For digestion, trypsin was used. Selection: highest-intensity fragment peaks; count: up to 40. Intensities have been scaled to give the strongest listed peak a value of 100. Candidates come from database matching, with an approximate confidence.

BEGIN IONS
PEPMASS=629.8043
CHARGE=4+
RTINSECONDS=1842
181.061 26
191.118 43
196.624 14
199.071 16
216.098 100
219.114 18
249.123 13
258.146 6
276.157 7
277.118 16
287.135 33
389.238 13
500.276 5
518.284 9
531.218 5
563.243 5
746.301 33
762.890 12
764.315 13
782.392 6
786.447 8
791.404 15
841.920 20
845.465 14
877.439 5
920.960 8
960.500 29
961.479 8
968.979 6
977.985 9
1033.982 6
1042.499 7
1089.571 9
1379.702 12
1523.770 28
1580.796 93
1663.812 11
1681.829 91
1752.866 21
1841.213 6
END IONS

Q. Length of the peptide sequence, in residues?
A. 24 residues in total.

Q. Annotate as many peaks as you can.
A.
* 276.157 = y2 +EK
* 389.238 = y3 +L
* 518.284 = y4 +E
* 845.465 = y7 +AQK
* 960.500 = y8 +D
* 1379.702 = y12
* 1523.770 = y14 +GS
* 1580.796 = y15 +G
* 1681.829 = y16 +T
* 1752.866 = y17 +A
* 216.098 = b2 +SQ
* 287.135 = b3 +A
* 563.243 = b5 +FE
* 764.315 = b7 +NS
* 258.146 = y2-H2O
* 500.276 = y4-H2O
* 782.392 = y15-NH3(2+)
* 1663.812 = y16-H2O
* 968.979 = y19-NH3(2+)
* 199.071 = b2-NH3
* 746.301 = b7-H2O
* 191.118 = int(AF-CO)
* 219.114 = int(AF)
* 249.123 = int(FE-CO)
* 277.118 = int(FE)

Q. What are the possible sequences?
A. SQAFENSATGGSGSFKDAQKELEK (0.99)

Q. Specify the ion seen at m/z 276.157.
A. The peak at m/z 276.157 belongs to y2, i.e. the last 2 residues (EK), charge 1+.

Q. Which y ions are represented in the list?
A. y2, y3, y4, y7, y8, y12, y14, y15, y16 and y17.

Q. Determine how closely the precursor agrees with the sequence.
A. We calculate m/z 629.8029, so the error is +2.2 ppm.